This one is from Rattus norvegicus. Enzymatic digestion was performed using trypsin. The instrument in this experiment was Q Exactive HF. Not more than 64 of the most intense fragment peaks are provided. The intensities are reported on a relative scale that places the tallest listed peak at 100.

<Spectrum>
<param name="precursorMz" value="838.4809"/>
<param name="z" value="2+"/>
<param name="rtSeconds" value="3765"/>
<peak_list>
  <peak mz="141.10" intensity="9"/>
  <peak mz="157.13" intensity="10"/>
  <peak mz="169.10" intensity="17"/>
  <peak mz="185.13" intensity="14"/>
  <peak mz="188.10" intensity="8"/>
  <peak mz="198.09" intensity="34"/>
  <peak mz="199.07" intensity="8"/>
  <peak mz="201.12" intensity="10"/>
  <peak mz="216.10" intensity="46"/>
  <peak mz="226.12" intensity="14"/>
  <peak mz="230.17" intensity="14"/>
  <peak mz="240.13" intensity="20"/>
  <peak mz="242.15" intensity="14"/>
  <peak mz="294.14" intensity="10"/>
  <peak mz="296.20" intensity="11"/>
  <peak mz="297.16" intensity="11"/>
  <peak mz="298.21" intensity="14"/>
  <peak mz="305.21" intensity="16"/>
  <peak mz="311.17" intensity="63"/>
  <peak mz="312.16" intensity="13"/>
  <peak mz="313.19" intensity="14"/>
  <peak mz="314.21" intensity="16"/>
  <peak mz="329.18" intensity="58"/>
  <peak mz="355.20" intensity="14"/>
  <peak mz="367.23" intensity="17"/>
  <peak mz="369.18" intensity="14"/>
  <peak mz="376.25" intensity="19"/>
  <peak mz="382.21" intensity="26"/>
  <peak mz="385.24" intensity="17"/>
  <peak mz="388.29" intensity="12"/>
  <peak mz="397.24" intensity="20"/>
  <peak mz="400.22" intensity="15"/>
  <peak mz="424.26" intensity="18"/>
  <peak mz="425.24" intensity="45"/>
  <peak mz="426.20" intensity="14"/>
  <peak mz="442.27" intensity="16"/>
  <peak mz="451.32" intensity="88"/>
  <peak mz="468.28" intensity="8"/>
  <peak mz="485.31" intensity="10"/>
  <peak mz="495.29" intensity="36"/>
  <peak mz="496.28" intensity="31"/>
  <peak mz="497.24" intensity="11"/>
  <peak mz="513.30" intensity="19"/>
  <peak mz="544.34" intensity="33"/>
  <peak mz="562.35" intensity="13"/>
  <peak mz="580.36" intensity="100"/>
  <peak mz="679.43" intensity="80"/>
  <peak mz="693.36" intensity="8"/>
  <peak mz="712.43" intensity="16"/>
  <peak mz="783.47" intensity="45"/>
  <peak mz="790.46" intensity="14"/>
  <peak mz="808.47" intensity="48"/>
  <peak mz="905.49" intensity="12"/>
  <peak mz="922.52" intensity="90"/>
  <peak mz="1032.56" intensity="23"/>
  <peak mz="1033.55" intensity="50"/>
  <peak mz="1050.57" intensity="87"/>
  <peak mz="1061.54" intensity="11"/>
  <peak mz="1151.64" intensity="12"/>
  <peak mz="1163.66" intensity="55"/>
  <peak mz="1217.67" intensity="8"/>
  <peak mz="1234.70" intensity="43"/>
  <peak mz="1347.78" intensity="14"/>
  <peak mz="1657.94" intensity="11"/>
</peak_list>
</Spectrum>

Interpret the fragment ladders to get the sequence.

The precursor at m/z 838.4809 with charge 2+ has a neutral mass of 1674.947 Da.

y series, reading in from the C-terminus, initial value water plus a proton (19.018):
y1 451.32: +432.30 = K(+304.21)
y2 580.36: +129.04 = E
y3 679.43: +99.07 = V
y4 808.47: +129.04 = E
y5 922.52: +114.05 = N
y6 1050.57: +128.05 = Q
y7 1163.66: +113.09 = L/I
y8 1234.70: +71.04 = A
y9 1347.78: +113.08 = L/I
Spacing between the final y ion and MH+: 328.17 = a stretch that the mass alone does not identify

The b ions, taken from the N-terminus, build up from a proton (1.007):
b2 216.10: +215.09 = possibly N + T, or Q + S
b3 329.18: +113.08 = L/I
b4 442.27: +113.09 = L/I
b5 513.30: +71.03 = A

Sequence with mass gaps: [gap 215.09]LLALQNEVEK[+304.2071]. L stands for leucine or isoleucine, which have the same mass.

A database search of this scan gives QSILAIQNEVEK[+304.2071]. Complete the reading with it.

215.09 = QS (calculated 215.091)
Calculated mass 1674.948 Da; observed 1674.947 Da.

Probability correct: 0.99
Labelled peaks: int(LA-CO) 157.13, int(LA) 185.13, a2 188.10, b2-H2O 198.09, b2-NH3 199.07, int(SI) 201.12, b2 216.10, int(IQ) 242.15, int(SIL-H2O) 296.20, int(ILA) 298.21, tag ion 305.21, b3-H2O 311.17, b3-NH3 312.16, int(AIQ) 313.19, int(SIL) 314.21, b3 329.18, int(SILA) 385.24, b4-H2O 424.26, b4-NH3 425.24, b4 442.27, y1 451.32, a5 485.31, b5-H2O 495.29, b5-NH3 496.28, b5 513.30, y2-H2O 562.35, y2 580.36, y3 679.43, y4-H2O 790.46, y4 808.47, y5-NH3 905.49, y5 922.52, y6-H2O 1032.56, y6-NH3 1033.55, y6 1050.57, y7 1163.66, y8-NH3 1217.67, y8 1234.70, y9 1347.78